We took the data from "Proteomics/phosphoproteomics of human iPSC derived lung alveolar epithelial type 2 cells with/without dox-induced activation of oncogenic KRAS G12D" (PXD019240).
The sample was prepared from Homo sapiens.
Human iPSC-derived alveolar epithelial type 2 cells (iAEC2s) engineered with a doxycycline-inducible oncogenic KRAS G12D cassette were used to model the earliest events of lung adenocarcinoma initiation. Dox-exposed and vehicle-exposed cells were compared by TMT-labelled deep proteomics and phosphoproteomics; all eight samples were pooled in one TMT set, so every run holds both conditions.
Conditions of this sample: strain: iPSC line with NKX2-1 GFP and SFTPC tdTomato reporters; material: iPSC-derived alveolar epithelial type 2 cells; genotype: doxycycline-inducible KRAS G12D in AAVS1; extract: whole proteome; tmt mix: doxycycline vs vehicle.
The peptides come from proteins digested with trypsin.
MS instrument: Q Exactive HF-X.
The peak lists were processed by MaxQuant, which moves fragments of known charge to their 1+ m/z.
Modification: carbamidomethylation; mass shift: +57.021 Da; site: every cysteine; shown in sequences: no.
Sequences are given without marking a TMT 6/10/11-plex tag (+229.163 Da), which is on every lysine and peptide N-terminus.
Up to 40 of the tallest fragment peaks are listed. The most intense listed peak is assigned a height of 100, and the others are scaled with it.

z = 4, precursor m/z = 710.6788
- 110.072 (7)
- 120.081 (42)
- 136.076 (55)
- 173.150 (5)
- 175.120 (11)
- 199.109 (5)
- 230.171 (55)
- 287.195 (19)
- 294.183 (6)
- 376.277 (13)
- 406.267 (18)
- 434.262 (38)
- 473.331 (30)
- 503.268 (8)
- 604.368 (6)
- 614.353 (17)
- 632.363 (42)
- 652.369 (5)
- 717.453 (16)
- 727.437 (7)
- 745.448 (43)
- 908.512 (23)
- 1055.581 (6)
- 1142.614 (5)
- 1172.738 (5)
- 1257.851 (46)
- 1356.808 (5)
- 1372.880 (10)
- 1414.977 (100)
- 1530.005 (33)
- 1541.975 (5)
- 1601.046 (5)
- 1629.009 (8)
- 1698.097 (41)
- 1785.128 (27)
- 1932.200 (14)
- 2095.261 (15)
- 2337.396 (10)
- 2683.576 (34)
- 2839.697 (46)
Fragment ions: 120.081 [imm(F)], 136.076 [imm(Y)], 199.109 [int PT], 230.171 [intact tag], 287.195 [b1], 376.277 [y1], 406.267 [a2], 434.262 [b2], 473.331 [y2], 604.368 [a4], 614.353 [b4-H2O], 632.363 [b4], 717.453 [a5], 727.437 [b5-H2O], 745.448 [b5], 908.512 [b6], 1055.581 [b7], 1142.614 [b8], 1414.977 [y6], 1530.005 [y7], 1601.046 [y8], 1698.097 [y9], 1785.128 [y10], 1932.200 [y11], 2095.261 [y12], 2839.697 [p]
Best hit: GFPTIYFSPAN[Deamidated]KKLNPK
How sure: 65%
Other candidates: GFPTIYFSPANKKLN[Deamidated]PK, probability 35%
These differ only in where the modification sits.
From protein: Protein disulfide-isomerase A3 (PDIA3, P30101)
Position in protein: 449-465
Taxon: Homo sapiens
Observed mass: 2838.686 Da